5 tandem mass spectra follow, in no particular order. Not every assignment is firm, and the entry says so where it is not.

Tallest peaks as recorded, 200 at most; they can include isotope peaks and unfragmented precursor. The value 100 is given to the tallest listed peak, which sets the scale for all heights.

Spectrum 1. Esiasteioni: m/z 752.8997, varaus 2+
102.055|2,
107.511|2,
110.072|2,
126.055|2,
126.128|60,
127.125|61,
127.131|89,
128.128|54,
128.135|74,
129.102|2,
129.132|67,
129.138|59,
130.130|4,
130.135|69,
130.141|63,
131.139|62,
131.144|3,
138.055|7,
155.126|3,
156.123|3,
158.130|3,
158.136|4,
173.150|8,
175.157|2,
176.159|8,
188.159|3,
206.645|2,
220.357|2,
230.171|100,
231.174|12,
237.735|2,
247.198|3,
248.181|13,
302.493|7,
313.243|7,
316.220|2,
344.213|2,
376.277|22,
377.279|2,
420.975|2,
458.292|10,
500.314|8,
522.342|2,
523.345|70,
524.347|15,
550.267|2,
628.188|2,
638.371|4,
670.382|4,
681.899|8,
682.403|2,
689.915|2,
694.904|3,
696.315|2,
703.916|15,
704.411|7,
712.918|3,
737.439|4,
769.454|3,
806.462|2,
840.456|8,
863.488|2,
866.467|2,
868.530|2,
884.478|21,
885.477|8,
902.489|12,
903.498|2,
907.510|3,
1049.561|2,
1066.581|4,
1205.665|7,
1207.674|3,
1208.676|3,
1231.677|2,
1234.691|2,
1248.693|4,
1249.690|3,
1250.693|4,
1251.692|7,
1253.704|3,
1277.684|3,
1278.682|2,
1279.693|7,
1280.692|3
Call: (+229.16)-NRTS(+79.97)VDFK(+229.16)
Match confidence: 85%
Could also be: (+229.16)-NRT(+79.97)SVDFK(+229.16) [15%]
The site of the modification is ambiguous.
Modified residues: a TMT 6/10/11-plex tag on the N-terminus, phosphorylation on S4 and a TMT 6/10/11-plex tag on K8; Protein's organism: Homo sapiens; Observed mass: 1503.785 Da
Labelled peaks (best match): 126.128 is tag reporter; 127.125 is tag reporter; 127.131 is tag reporter; 128.128 is tag reporter; 128.135 is tag reporter; 129.132 is tag reporter; 129.138 is tag reporter; 130.130 is tag reporter; 130.135 is tag reporter; 130.141 is tag reporter; 131.139 is tag reporter; 131.144 is tag reporter; 230.171 is cleaved tag; 231.174 is cleaved tag 13C; 316.220 is a1; 344.213 is b1; 376.277 is y1; 377.279 is y1 13C; 500.314 is b2; 523.345 is y2; 524.347 is y2 13C; 638.371 is y3; 670.382 is b4-H3PO4; 703.916 is prec-H3PO4++; 704.411 is prec-H3PO4++ 13C; 737.439 is y4; 769.454 is b5-H3PO4; 806.462 is y5-H3PO4; 884.478 is b6-H3PO4; 885.477 is b6-H3PO4 13C; 907.510 is y6-H3PO4

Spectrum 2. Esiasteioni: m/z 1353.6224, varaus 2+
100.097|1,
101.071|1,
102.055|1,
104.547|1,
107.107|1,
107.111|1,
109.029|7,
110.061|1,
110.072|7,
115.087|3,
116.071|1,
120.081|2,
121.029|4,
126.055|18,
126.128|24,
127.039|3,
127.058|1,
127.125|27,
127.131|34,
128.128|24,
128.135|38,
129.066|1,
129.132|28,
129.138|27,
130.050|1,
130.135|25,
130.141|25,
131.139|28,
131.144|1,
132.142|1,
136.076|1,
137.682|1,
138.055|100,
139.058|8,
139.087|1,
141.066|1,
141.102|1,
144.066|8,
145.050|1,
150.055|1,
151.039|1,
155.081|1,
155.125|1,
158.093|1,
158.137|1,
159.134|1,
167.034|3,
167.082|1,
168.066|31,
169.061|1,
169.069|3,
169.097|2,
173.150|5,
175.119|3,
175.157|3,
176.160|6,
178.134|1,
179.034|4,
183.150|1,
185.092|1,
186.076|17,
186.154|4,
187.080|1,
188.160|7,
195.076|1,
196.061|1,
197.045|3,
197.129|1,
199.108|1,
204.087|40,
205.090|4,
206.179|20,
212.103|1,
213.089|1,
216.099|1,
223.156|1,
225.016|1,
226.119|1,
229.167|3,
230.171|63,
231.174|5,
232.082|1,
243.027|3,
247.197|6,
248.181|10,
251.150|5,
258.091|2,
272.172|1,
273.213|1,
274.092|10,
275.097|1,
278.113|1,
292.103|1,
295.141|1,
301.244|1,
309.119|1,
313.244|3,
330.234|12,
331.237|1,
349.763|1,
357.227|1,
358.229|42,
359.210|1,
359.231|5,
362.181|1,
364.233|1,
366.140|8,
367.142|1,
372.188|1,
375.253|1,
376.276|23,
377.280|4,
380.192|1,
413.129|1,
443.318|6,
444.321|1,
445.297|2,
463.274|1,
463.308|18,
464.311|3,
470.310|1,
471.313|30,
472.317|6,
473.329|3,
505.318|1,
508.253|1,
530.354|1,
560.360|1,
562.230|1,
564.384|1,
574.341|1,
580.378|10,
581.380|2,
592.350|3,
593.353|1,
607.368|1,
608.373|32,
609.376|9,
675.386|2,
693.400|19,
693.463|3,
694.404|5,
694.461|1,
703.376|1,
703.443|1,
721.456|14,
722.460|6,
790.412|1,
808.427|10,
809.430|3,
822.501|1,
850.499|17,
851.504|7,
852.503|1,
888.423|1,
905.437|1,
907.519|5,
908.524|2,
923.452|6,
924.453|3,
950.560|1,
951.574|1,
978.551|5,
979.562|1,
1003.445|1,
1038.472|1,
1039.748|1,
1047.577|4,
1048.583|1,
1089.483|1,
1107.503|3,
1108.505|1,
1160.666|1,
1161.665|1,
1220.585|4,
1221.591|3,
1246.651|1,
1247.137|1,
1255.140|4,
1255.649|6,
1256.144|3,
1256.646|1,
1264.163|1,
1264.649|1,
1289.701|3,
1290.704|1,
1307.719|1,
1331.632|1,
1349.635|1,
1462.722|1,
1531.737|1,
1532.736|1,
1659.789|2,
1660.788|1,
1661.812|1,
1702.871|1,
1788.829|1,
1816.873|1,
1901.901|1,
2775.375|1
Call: (+229.16)-QLHLEGAS(+79.97)LELS(+79.97)DDDTESK(+229.16) with an M+1 precursor
Match confidence: 99%
Could also be: none close
Modified residues: a TMT 6/10/11-plex tag on the N-terminus, phosphorylation on S8, phosphorylation on S12 and a TMT 6/10/11-plex tag on K19; Protein's organism: Homo sapiens; Observed mass: 2705.230 Da (M+1 peak)
Labelled peaks: 101.071 is immonium Q; 102.055 is immonium E; 110.072 is immonium H; 126.128 is tag reporter; 127.125 is tag reporter; 127.131 is tag reporter; 128.128 is tag reporter; 128.135 is tag reporter; 129.132 is tag reporter; 129.138 is tag reporter; 130.135 is tag reporter; 130.141 is tag reporter; 131.139 is tag reporter; 131.144 is tag reporter; 132.142 is tag reporter 13C; 230.171 is cleaved tag; 231.174 is cleaved tag 13C; 330.234 is a1; 331.237 is a1 13C; 358.229 is b1; 359.231 is b1 13C; 362.181 is HLE-H2O internal; 364.233 is LHL internal; 376.276 is y1; 377.280 is y1 13C; 380.192 is HLE internal; 443.318 is a2; 444.321 is a2 13C; 445.297 is y2-H2O; 463.308 is y2; 464.311 is y2 13C; 471.313 is b2; 472.317 is b2 13C; 574.341 is y3-H2O; 580.378 is a3; 581.380 is a3 13C; 592.350 is y3; 593.353 is y3 13C; 608.373 is b3; 609.376 is b3 13C; 675.386 is y4-H2O; 693.400 is y4; 693.463 is a4; 694.404 is y4 13C; 694.461 is a4 13C; 703.443 is b4-H2O; 721.456 is b4; 722.460 is b4 13C; 790.412 is y5-H2O; 808.427 is y5; 809.430 is y5 13C; 822.501 is a5; 850.499 is b5; 851.504 is b5 13C; 852.503 is b5 13C2; 905.437 is y6-H2O; 907.519 is b6; 908.524 is b6 13C; 923.452 is y6; 924.453 is y6 13C; 950.560 is a7; 951.574 is a7 13C; 978.551 is b7; 979.562 is b7 13C; 1038.472 is y7; 1047.577 is b8-H3PO4; 1048.583 is b8-H3PO4 13C; 1107.503 is y8-H3PO4; 1108.505 is y8-H3PO4 13C; 1160.666 is b9-H3PO4; 1161.665 is b9-H3PO4 13C; 1220.585 is y9-H3PO4; 1221.591 is y9-H3PO4 13C; 1289.701 is b10-H3PO4; 1290.704 is b10-H3PO4 13C; 1349.635 is y10-H3PO4; 1462.722 is y11-H3PO4

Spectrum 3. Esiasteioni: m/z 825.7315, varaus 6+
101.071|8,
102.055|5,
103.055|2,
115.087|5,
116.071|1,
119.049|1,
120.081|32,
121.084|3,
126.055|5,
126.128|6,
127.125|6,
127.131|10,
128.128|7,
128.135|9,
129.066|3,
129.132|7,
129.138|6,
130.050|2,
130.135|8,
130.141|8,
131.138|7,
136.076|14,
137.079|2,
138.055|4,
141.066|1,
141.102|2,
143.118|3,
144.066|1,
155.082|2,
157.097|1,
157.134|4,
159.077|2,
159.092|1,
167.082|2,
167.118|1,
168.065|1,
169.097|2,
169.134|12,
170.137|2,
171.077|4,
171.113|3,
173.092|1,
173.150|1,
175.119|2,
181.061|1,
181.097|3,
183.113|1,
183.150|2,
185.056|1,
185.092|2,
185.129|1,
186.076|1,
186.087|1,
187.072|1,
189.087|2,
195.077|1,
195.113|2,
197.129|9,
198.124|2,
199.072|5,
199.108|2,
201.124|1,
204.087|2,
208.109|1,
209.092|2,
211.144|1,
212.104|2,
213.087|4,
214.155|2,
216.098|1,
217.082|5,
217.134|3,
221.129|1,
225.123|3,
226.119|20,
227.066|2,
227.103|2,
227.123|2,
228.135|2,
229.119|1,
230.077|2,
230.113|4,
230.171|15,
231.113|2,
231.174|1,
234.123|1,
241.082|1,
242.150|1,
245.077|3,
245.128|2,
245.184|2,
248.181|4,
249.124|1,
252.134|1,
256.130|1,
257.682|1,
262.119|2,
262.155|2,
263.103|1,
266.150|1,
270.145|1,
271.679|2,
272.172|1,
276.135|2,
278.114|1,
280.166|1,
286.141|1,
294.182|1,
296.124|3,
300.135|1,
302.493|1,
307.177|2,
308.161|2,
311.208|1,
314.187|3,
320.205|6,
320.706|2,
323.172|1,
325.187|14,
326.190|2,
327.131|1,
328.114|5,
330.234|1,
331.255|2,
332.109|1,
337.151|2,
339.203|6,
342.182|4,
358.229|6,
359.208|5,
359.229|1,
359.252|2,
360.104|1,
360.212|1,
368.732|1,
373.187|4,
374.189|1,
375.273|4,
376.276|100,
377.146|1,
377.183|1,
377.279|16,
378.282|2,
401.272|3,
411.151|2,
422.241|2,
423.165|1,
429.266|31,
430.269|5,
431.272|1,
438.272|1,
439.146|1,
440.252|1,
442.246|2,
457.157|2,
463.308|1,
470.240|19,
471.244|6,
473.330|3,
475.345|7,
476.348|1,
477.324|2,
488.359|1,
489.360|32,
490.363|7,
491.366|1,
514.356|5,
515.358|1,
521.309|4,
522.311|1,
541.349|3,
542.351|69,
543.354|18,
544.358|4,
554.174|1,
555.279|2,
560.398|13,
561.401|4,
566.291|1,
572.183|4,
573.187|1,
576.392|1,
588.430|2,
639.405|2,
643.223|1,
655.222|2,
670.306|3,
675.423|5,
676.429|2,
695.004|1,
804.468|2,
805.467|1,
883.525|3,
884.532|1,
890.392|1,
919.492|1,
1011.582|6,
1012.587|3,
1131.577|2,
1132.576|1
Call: unassigned
Observed mass: 4948.345 Da

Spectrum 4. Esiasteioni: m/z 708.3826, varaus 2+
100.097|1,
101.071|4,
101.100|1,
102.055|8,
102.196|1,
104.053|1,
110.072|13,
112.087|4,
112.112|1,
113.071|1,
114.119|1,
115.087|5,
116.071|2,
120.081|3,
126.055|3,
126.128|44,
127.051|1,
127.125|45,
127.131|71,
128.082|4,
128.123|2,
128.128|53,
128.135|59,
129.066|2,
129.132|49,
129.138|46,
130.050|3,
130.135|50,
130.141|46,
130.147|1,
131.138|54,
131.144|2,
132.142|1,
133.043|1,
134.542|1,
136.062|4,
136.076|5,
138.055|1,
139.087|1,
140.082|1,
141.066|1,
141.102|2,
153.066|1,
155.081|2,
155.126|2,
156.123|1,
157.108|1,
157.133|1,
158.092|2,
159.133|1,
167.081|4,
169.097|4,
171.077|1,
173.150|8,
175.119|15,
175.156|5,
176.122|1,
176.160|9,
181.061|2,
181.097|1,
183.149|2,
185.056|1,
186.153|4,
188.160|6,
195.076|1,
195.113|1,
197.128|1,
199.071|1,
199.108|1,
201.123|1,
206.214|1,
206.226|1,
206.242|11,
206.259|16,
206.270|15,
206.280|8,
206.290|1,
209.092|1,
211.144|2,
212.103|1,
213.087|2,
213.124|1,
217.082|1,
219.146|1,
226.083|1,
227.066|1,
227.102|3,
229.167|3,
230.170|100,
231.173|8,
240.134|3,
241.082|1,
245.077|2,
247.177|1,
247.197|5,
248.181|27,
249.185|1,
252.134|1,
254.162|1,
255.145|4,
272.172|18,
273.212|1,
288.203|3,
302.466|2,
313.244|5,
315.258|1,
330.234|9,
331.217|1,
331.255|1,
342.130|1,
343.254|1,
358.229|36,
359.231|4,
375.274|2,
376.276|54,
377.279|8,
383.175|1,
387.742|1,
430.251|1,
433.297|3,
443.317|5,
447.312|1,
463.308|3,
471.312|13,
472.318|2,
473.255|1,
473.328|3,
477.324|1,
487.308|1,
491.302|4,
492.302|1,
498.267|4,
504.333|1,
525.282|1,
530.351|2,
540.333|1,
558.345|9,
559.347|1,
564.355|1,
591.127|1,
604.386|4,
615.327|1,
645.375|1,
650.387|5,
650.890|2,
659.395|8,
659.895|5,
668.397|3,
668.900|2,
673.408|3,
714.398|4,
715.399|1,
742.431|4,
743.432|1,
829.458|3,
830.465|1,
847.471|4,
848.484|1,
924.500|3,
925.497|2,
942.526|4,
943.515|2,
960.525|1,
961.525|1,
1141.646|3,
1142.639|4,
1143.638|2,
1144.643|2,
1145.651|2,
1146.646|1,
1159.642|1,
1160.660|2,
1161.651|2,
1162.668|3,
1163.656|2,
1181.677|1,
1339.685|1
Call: (+229.16)-QISSS(+79.97)LDK(+229.16)
Match confidence: 95%
Could also be: (+229.16)-QISS(+79.97)SLDK(+229.16) [5%]
The site of the modification is ambiguous.
Modified residues: a TMT 6/10/11-plex tag on the N-terminus, phosphorylation on S5 and a TMT 6/10/11-plex tag on K8; Protein's organism: Homo sapiens; Observed mass: 1414.751 Da
Labelled peaks (best match): 101.071 is immonium Q; 126.128 is tag reporter; 127.125 is tag reporter; 127.131 is tag reporter; 128.123 is tag reporter; 128.128 is tag reporter; 128.135 is tag reporter; 129.132 is tag reporter; 129.138 is tag reporter; 130.135 is tag reporter; 130.141 is tag reporter; 130.147 is tag reporter; 131.138 is tag reporter; 131.144 is tag reporter; 132.142 is tag reporter 13C; 230.170 is cleaved tag; 231.173 is cleaved tag 13C; 330.234 is a1; 358.229 is b1; 359.231 is b1 13C; 376.276 is y1; 377.279 is y1 13C; 443.317 is a2; 471.312 is b2; 472.318 is b2 13C; 491.302 is y2; 492.302 is y2 13C; 530.351 is a3; 540.333 is b3-H2O; 558.345 is b3; 559.347 is b3 13C; 604.386 is y3; 645.375 is b4; 659.395 is prec-H3PO4++; 659.895 is prec-H3PO4++ 13C; 673.408 is y4-H3PO4; 714.398 is b5-H3PO4; 715.399 is b5-H3PO4 13C; 847.471 is y6-H3PO4; 848.484 is y6-H3PO4 13C

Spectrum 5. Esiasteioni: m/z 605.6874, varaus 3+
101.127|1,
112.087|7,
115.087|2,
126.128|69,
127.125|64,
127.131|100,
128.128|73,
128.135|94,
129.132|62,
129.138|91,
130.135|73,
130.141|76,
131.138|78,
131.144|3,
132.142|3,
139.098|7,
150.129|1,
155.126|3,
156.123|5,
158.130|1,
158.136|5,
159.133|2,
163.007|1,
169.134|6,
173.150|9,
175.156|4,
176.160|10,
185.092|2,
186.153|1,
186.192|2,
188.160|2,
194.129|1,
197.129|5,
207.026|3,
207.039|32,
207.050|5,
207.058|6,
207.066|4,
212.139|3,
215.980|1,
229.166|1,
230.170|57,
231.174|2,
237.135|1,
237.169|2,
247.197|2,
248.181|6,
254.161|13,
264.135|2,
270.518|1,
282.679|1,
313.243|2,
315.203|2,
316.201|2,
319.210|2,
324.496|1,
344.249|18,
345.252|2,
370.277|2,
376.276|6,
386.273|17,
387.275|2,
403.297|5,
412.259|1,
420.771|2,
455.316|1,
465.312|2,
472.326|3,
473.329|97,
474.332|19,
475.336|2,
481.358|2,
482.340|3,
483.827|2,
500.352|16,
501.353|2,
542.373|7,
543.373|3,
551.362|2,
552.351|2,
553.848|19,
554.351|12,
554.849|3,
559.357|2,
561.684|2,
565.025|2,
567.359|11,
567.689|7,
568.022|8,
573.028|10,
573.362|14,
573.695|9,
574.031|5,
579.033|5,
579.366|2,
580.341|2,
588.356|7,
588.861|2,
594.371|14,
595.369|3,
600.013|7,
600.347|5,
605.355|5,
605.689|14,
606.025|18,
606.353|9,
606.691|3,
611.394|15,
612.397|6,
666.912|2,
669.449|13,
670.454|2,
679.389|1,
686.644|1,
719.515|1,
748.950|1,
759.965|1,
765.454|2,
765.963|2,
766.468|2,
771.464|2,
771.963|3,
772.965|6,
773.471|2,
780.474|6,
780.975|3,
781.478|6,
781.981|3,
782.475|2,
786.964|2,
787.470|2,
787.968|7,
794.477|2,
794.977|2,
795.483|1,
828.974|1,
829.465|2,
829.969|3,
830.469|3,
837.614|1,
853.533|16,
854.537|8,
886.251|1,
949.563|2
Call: (+229.16)-RRS(+79.97)PRPSPVPK(+229.16)
Match confidence: 95%
Could also be: none close
Modified residues: a TMT 6/10/11-plex tag on the N-terminus, phosphorylation on S3 and a TMT 6/10/11-plex tag on K11; Protein's organism: Homo sapiens; Observed mass: 1814.040 Da
Labelled peaks: 112.087 is immonium R-NH3; 126.128 is tag reporter; 127.125 is tag reporter; 127.131 is tag reporter; 128.128 is tag reporter; 128.135 is tag reporter; 129.132 is tag reporter; 129.138 is tag reporter; 130.135 is tag reporter; 130.141 is tag reporter; 131.138 is tag reporter; 131.144 is tag reporter; 132.142 is tag reporter 13C; 230.170 is cleaved tag; 231.174 is cleaved tag 13C; 237.169 is y2++; 376.276 is y1; 386.273 is b1; 387.275 is b1 13C; 455.316 is y2-H2O; 473.329 is y2; 474.332 is y2 13C; 475.336 is y2 13C2; 542.373 is b2; 543.373 is b2 13C; 553.848 is y8++; 554.351 is y8++ 13C; 554.849 is y8++ 13C2; 573.028 is prec-H3PO4+++; 573.362 is prec-H3PO4+++ 13C; 573.695 is prec-H3PO4+++ 13C2; 574.031 is prec-H3PO4+++ 13C3; 588.356 is y9-H3PO4++; 588.861 is y9-H3PO4++ 13C; 600.013 is prec-NH3+++; 600.347 is prec-NH3+++ 13C; 605.689 is prec+++; 606.025 is prec+++ 13C; 606.353 is prec+++ 13C2; 606.691 is prec+++ 13C3; 611.394 is b3-H3PO4; 612.397 is b3-H3PO4 13C; 669.449 is y4; 670.454 is y4 13C; 853.533 is y6; 854.537 is y6 13C

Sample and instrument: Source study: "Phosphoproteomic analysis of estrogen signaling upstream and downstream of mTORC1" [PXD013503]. The material is from Homo sapiens. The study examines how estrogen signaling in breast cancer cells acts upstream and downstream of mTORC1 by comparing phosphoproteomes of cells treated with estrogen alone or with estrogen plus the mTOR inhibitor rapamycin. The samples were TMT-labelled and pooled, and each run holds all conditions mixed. Acquisition instrument: Q Exactive.